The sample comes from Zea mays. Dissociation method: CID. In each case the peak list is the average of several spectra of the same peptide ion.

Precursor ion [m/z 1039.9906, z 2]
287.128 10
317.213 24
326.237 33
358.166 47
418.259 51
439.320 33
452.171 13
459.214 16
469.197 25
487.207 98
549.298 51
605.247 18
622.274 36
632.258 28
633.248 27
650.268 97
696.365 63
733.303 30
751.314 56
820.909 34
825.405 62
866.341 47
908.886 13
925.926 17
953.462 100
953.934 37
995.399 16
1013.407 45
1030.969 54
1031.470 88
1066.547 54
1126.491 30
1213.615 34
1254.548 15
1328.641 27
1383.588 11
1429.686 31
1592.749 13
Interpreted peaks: 287.128 [internal-TGQ], 317.213 [y3], 358.166 [b4], 418.259 [y4], 459.214 [a5], 469.197 [b5-H2O], 487.207 [b5], 549.298 [y5], 622.274 [a6], 632.258 [b6-H2O], 633.248 [b6-NH3], 650.268 [b6], 696.365 [y6], 733.303 [b7-H2O], 751.314 [b7], 825.405 [y7], 866.341 [b8], 953.462 [y8], 953.934 [y16++], 995.399 [b9-H2O], 1013.407 [b9], 1030.969 [precursor-H2O++], 1031.470 [precursor-NH3++], 1066.547 [y9], 1126.491 [b10], 1213.615 [y10], 1254.548 [b11], 1328.641 [y11], 1383.588 [b12], 1429.686 [y12], 1592.749 [y13]
Likeliest peptide: ATGQEYTDFLQEFMTAVK, probability 99%
Modifications: none | Elemental formula: C93H139N21O31S | Theoretical neutral mass: 2077.9667 Da | Bonds covered: 13 of 17